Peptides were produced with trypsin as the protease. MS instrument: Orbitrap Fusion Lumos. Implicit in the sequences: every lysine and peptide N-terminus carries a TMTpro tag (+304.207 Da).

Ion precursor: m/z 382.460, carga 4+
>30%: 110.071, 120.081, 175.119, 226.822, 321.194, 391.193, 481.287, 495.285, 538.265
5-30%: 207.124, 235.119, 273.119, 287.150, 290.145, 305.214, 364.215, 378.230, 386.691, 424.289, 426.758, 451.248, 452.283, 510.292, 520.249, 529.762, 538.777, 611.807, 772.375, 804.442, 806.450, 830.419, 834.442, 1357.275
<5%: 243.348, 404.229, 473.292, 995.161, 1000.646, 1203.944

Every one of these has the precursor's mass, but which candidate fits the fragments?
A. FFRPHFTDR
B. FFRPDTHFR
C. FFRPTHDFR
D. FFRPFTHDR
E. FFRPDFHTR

A, that is, FFRPHFTDR.

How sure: secure
Annotation: {"110.07": "imm(H)", "120.08": "imm(F)", "175.12": "y1", "207.12": "internal-PH-CO", "235.12": "internal-PH", "273.12": "y2-NH3", "290.15": "y2", "305.21": "whole tag", "378.23": "b3++", "386.69": "y6++", "391.19": "y3", "424.29": "a1", "426.76": "b4++", "452.28": "b1", "495.29": "b5++", "520.25": "y4-H2O", "529.76": "y8-NH3++", "538.27": "y4", "772.38": "y6"}